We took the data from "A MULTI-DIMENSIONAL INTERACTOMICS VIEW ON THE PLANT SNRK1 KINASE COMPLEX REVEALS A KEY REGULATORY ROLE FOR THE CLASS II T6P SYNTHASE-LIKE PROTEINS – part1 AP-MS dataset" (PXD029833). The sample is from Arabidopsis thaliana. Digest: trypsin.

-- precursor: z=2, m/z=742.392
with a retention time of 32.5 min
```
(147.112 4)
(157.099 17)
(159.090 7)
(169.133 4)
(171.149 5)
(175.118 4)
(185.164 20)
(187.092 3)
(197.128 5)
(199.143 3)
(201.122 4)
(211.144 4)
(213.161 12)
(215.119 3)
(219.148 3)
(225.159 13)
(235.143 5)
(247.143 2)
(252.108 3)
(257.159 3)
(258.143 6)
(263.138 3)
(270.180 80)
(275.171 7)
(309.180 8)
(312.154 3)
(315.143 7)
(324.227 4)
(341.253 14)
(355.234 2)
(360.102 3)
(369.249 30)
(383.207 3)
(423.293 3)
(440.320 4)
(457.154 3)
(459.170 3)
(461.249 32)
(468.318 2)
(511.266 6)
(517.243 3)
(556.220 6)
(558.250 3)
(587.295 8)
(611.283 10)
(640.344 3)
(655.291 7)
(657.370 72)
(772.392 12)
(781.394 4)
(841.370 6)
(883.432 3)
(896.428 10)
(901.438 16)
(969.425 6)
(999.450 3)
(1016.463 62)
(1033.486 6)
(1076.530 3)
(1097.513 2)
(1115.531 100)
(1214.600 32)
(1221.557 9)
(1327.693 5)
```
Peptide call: GVLVVDEDPVWQK
Posterior probability: 99%
Mods: none
Formula: C68H106N16O21
Theoretical neutral mass: 1482.7718 Da
Explained intensity: 80%
Backbone bonds with an ion: 10 of 12
Neutral mass: 1482.769 Da
Matched peaks:
147.112: y1 +K
275.171: y2 +Q
461.249: y3 +W
657.370: y5 +PV
772.392: y6 +D
901.438: y7 +E
1016.463: y8 +D
1115.531: y9 +V
1214.600: y10 +V
1327.693: y11 +L
157.099: b2 +GV
270.180: b3 +L
369.249: b4 +V
468.318: b5 +V
257.159: y2-H2O
258.143: y2-NH3
640.344: y5-NH3
883.432: y7-H2O
1097.513: y9-H2O
341.253: a4
440.320: a5
169.133: int. PV-CO
171.149: int. VV-CO
185.164: int. VL-CO
197.128: int. PV
199.143: int. VV
213.161: int. VL
312.154: int. DPV
315.143: int. WQ
360.102: int. DED
383.207: int. PVW
457.154: int. DEDP
459.170: int. VDED
511.266: int. PVWQ
159.090: immonium W